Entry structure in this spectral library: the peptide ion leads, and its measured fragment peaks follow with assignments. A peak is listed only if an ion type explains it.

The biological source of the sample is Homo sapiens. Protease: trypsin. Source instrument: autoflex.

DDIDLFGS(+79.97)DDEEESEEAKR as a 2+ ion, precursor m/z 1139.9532
344.148	10	b3+
374.243	8	y3+
459.170	87	b4+
503.287	8	y4+
544.260	18	a5+
572.253	29	b5+
719.316	13	b6+
719.357	10	y6+
776.335	10	b7+
830.385	11	y7-H2O+
854.318	10	y14++
910.863	11	y15++
1082.439	23	y18++
1089.483	10	y9-NH3+
1090.960	67	p-H3PO4++
1091.460	100	p-H3PO4++ iso1
1106.482	20	y9+
1131.418	11	p-NH3++
Conf.: near certain

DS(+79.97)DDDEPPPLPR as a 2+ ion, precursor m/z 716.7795
405.245	4	PPPL internal
475.127	3	DDDE internal
482.305	12	y4+
513.085	4	b4+
530.136	18	b5-H3PO4+
579.360	35	y5+
659.178	35	b6-H3PO4+
667.798	29	p-H3PO4++
676.411	100	y6+
707.777	4	p-H2O++
729.161	4	a6+
756.233	4	b7-H3PO4+
757.149	9	b6+
805.455	19	y7+
853.276	4	b8-H3PO4+
854.216	3	b7+
902.478	3	y8-H2O+
903.488	4	y8-H2O+ iso1
1035.517	3	y9+
1150.522	3	y10+
Conf.: near certain